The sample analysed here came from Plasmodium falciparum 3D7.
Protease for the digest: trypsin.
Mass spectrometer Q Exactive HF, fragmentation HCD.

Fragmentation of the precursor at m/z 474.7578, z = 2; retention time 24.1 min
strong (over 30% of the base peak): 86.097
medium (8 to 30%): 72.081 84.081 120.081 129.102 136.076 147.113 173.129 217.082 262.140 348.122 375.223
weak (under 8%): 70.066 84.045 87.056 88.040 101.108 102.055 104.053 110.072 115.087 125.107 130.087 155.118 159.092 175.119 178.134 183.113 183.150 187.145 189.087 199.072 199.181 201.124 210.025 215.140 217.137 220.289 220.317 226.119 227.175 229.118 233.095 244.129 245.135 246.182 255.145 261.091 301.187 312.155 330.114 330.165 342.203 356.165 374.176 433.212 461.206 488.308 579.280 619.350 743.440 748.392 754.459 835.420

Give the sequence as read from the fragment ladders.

The precursor ion at m/z 474.7578 carries charge 2+, so its neutral mass is 947.501 Da.

y ions read from the C-terminal end; the starting point is water plus a proton (19.018):
y1 147.113: +128.095 = K
y2 262.140: +115.027 = D
y3 375.223: +113.083 = L/I
y4 488.308: +113.085 = L/I
y5 619.350: +131.042 = M
y6 748.392: +129.042 = E
y7 835.420: +87.028 = S
What is left from the last y ion to MH+: 113.09 = L/I

Reading the b ions from the N-terminus, with a proton (1.007) as the start:
b2 201.124: +200.117 = a gap that may be L/I + S, or T + V (this step gives no order)
b3 330.165: +129.041 = E
b4 461.206: +131.041 = M

The match is the peptide LSEMILDK. Its calculated mass is 947.500 Da. The steps do not tell L from I, so the letters chosen there are not shown by the ladders.

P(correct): 99%
Peak annotations: 86.097 = imm L/I, 129.102 = y1-18, 217.082 = SE internal, 84.081 = imm K-17, 262.140 = y2, 348.122 = SEM internal, 147.113 = y1, 375.223 = y3, 173.129 = a2, 201.124 = b2, 261.091 = EM internal, 130.087 = y1-17, 104.053 = imm M, 102.055 = imm E, 488.308 = y4, 183.113 = b2-18, 835.420 = y7, 461.206 = b4, 229.118 = LD internal, 84.045 = imm E-18, 619.350 = y5, 189.087 = SE-28 internal, 233.095 = EM-28 internal, 374.176 = EMI internal, 199.181 = IL-28 internal, 312.155 = b3-18, 244.129 = y2-18, 330.114 = SEM-18 internal, 88.040 = imm D, 748.392 = y6, 199.072 = SE-18 internal, 433.212 = a4, 342.203 = ILD internal, 356.165 = EMI-18 internal, 101.108 = imm K, 330.165 = b3, 227.175 = IL internal